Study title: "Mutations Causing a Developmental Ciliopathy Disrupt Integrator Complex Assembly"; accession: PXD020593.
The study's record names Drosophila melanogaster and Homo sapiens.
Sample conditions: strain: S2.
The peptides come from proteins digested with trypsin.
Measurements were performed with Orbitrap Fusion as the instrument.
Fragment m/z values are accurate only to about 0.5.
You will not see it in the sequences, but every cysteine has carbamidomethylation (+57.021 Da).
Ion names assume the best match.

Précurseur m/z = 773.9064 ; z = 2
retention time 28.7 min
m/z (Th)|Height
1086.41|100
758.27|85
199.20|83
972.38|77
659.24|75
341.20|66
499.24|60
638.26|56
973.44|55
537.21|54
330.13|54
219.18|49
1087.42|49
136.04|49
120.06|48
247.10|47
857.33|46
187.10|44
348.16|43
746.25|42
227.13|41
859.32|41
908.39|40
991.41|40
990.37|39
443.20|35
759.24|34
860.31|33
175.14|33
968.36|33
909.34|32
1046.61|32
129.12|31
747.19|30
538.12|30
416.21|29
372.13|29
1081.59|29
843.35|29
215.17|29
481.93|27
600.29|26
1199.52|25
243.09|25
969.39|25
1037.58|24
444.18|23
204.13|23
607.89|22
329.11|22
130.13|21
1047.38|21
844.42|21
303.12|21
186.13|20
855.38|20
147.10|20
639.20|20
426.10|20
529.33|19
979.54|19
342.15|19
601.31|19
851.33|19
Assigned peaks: y(1)+ +R = 175.14 | y(4)+ +PLN = 499.24 | y(5)+ +C = 659.24 | y(6)+ +V = 758.27 | y(7)+ +V = 857.33 | y(8)+ +D = 972.38 | y(9)+ +N = 1086.41 | y(10)+ +I = 1199.52 | y(10)++ = 600.29 | b(2)+ +VF = 247.10 | b(3)+ +T = 348.16 | b(3)-H2O+ = 330.13 | b(4)-H2O+ = 443.20 | a(2)+ = 219.18 | immonium F = 120.06 | y(6)+ 13C = 759.24 | y(8)+ 13C = 973.44 | y(9)+ 13C = 1087.42
Ranking:
1. VFTINDVVCPLNR: 99%
Chemical formula: C68H111N19O20S
Matched intensity: 40%
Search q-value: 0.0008
Neutral mass: 1545.798 Da
Order not fixed by the main ion series: V1-F2, P10-N12